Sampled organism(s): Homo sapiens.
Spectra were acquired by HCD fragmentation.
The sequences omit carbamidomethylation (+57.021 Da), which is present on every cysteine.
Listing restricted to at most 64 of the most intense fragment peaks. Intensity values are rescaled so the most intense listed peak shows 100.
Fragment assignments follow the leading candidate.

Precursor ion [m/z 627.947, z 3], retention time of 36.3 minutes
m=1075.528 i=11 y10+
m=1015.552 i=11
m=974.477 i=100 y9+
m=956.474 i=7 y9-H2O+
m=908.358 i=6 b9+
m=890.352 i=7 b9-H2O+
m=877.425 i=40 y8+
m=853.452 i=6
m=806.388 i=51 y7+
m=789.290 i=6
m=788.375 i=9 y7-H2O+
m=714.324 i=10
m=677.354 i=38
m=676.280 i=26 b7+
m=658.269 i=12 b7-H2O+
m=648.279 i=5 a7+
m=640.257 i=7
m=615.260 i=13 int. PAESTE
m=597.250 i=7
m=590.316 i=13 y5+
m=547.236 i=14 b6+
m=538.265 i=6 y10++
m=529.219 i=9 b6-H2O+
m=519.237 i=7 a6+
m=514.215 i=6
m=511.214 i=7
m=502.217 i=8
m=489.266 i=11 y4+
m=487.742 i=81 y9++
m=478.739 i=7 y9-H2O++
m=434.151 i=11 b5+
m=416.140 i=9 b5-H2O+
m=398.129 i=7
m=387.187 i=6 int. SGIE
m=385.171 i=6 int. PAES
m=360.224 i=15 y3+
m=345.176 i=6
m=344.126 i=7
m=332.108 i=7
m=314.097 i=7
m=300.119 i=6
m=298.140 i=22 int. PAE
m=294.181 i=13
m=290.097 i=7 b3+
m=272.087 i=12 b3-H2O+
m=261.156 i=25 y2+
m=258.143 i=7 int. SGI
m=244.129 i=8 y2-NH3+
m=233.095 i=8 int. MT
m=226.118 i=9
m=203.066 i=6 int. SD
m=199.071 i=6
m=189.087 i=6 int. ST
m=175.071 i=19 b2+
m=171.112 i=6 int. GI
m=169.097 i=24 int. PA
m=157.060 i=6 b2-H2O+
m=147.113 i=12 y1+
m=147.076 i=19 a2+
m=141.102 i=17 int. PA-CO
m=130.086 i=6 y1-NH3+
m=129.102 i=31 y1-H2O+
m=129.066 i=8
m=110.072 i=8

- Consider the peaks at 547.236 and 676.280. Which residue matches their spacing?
  Delta = 129.044; match: glutamate (E) (residue mass 129.043).

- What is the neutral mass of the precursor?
  Evaluating 3 × (m/z − 1.00728) gives 1880.819 Da.

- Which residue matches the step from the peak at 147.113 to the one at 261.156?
  Delta = 114.043; match: asparagine (N) (residue mass 114.043).

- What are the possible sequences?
  SSDSGIEMTPAESTEVNK
Certainty: firm

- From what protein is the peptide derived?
  Reticulon-1 (RTN1, Q16799), residues 163 to 180.

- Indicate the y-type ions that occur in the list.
  y1, y2, y3, y4, y5, y7, y8, y9 and y10.

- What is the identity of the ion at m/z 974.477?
  The annotation at m/z 974.477 is y9+, which stands for the last 9 residues (PAESTEVNK), charge 1+.